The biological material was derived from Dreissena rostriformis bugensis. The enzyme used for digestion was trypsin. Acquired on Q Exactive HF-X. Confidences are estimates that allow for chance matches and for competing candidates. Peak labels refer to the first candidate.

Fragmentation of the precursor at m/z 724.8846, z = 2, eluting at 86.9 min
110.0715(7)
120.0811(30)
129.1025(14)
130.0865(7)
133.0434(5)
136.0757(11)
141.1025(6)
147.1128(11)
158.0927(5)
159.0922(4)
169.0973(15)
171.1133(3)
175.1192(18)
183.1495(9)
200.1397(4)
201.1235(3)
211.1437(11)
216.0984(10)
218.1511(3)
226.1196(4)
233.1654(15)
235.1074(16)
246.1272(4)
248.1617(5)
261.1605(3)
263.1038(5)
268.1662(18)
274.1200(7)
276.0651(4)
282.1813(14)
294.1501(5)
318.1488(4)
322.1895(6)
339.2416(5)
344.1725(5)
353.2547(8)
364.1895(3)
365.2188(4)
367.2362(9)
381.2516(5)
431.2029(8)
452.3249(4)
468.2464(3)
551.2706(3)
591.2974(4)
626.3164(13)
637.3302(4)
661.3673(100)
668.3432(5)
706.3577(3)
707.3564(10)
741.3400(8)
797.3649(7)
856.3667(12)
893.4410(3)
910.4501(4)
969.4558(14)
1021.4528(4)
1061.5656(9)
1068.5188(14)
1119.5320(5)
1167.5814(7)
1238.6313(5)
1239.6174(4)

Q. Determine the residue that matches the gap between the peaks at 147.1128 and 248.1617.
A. Subtraction gives 101.0489, which matches the residue mass of threonine (T) (101.0477).

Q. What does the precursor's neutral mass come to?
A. With 1.00728 as the proton mass, (m/z − 1.00728) × 2 = 1447.755 Da.

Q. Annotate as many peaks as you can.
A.
147.1128,y1
248.1617,y2
468.2464,y4
626.3164,y6
741.3400,y7
856.3667,y8
969.4558,y9
1068.5188,y10
1167.5814,y11
1238.6313,y12
668.3432,y13^2+
211.1437,b2
282.1813,b3
381.2516,b4
129.1025,y1-18
130.0865,y1-17
183.1495,a2
353.2547,a4
216.0984,int(GTG)
268.1662,int(PAV)
367.2362,int(PAVV)
136.0757,imm(Y)

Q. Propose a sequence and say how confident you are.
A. LPAVVIDN(deam)GTGYTK (99%)

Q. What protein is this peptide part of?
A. Actin-related protein 3 (DPMN_061012, A0A9D4C722, Dreissena polymorpha), residues 5 to 18.

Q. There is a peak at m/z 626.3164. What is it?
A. Identity of m/z 626.3164: y6 - the last 6 residues (GTGYTK), charge 1+.